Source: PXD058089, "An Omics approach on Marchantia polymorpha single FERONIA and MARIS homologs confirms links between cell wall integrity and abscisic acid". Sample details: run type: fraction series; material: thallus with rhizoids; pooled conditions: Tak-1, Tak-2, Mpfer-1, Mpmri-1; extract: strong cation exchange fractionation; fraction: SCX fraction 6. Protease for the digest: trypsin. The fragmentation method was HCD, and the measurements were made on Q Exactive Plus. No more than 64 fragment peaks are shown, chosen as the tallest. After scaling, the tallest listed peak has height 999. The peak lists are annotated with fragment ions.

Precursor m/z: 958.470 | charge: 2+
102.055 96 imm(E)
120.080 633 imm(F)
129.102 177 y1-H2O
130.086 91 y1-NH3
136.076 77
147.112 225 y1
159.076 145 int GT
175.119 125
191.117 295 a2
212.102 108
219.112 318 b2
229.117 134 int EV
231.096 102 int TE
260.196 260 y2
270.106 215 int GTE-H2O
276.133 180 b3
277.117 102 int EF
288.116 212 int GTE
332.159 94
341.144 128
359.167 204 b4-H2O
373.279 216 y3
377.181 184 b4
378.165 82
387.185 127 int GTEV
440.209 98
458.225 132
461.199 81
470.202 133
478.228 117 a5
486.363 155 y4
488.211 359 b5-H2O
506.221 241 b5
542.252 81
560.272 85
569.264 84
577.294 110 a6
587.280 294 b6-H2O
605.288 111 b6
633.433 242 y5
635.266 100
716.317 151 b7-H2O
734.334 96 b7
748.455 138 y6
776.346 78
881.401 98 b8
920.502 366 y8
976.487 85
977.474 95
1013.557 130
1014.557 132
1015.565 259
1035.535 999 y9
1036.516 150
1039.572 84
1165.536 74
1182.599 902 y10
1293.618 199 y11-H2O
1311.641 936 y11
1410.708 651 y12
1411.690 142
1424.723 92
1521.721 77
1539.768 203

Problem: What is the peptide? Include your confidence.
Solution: FAGTEVEFN(deam)GDDFLLLK
Chance of being right: 0.99

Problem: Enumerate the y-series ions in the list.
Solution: y1, y2, y3, y4, y5, y6, y8, y9, y10, y11 and y12.

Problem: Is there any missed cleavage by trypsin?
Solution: The peptide contains none.

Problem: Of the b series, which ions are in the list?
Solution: b2, b3, b4, b5, b6, b7 and b8.